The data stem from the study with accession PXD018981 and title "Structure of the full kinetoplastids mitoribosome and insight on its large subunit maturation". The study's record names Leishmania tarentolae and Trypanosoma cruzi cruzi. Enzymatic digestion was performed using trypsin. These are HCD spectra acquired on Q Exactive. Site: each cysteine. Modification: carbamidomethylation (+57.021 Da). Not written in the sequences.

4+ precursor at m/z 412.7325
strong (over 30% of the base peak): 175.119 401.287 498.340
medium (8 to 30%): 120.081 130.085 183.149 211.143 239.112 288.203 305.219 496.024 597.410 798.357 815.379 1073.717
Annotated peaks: y_1 175.119 | int PL-CO 183.149 | int PL 211.143 | b_2-H2O 239.112 | y_2 288.203 | y_3 401.287 | y_4 498.340 | y_5 597.410 | b_6-NH3 798.357 | b_6 815.379
Matches:
1) QQWRTDHVVPLLR	near certain
PTMs: none
Chemical formula: C74H118N24O19
Calculated monoisotopic mass: 1646.9005 Da
Precursor error: +0.2 ppm
Matched intensity: 84%
Measured neutral mass: 1646.901 Da